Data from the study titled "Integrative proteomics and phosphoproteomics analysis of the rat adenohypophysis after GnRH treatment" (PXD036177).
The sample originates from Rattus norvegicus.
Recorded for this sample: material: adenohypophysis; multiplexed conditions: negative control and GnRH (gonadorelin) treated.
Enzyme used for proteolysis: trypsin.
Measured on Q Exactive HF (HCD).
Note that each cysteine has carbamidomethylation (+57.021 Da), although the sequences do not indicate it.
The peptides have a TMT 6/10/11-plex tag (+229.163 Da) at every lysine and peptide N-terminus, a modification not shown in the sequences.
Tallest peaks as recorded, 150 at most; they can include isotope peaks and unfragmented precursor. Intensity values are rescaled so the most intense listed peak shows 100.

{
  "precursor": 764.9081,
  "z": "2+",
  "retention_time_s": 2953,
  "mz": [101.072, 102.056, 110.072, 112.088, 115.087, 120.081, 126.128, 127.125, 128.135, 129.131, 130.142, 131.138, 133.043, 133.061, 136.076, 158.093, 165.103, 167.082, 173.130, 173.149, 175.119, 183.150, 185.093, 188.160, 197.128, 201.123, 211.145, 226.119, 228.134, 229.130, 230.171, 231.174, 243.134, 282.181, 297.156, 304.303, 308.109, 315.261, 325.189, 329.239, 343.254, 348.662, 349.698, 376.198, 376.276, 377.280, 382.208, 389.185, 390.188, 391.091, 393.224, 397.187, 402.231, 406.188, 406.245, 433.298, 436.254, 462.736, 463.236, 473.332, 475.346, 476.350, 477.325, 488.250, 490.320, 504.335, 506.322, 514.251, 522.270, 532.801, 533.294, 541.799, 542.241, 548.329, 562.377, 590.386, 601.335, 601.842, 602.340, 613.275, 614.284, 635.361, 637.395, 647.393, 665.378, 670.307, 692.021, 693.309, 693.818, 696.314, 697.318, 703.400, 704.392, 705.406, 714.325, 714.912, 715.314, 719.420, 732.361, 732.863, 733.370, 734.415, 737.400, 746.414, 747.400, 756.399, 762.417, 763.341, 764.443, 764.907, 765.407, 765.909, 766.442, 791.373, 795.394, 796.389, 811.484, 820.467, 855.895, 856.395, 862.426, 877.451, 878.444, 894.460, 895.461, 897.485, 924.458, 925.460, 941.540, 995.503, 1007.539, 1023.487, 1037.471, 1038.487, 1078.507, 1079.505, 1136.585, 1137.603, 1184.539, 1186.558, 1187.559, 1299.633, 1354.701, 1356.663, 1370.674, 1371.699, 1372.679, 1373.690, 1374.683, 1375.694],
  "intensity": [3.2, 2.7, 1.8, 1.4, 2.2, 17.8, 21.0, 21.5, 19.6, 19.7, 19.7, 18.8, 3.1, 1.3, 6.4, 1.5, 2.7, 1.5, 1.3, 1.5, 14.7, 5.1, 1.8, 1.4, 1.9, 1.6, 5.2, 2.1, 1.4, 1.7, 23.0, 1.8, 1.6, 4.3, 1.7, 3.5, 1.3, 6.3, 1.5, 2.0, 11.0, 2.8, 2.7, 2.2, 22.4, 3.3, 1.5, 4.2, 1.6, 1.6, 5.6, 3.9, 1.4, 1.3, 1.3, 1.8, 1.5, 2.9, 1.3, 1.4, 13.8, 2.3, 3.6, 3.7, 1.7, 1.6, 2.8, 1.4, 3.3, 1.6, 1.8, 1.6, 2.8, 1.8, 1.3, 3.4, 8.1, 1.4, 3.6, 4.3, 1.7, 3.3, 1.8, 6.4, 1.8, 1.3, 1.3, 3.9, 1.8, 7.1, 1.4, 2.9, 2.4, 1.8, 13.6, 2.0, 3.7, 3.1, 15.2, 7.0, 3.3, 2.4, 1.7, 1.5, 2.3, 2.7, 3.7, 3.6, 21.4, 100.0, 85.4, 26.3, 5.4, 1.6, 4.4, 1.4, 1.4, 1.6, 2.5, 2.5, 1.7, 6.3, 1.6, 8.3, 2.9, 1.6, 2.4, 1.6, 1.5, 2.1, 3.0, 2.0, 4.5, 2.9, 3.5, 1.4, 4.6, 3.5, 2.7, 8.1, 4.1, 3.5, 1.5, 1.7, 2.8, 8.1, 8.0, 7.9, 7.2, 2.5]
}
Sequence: LYECVLEFAR
Match confidence: 0.99
Modified residues: only the fixed ones
Elemental formula: C67[13C]4H110N15[15N]O19S
Monoisotopic mass: 1527.7958 Da
Precursor mass error: +3.8 ppm
Explained intensity: 56%
Measured neutral mass: 1527.802 Da
Order taken from the database: F8-A9
Peaks accounted for:
- 102.06: imm(E)
- 112.09: imm(R-NH3)
- 120.08: imm(F)
- 126.13: tag reporter
- 127.13: tag reporter
- 128.14: tag reporter
- 129.13: tag reporter
- 130.14: tag reporter
- 131.14: tag reporter
- 133.04: imm(C(cam))
- 136.08: imm(Y)
- 158.09: y1-NH3
- 175.12: y1
- 229.13: y2-NH3
- 230.17: intact tag
- 231.17: intact tag+i
- 315.26: a1
- 343.25: b1
- 376.20: y3-NH3
- 393.22: y3
- 506.32: b2
- 522.27: y4
- 635.36: b3
- 734.42: y6
- 756.40: p-NH3^2
- 764.91: p^2
- 765.41: p^2+i
- 765.91: p^2+2i
- 795.39: b4
- 894.46: b5
- 895.46: b5+i
- 1007.54: b6
- 1023.49: y8
- 1136.59: b7
- 1186.56: y9
- 1187.56: y9+i
- 1354.70: b9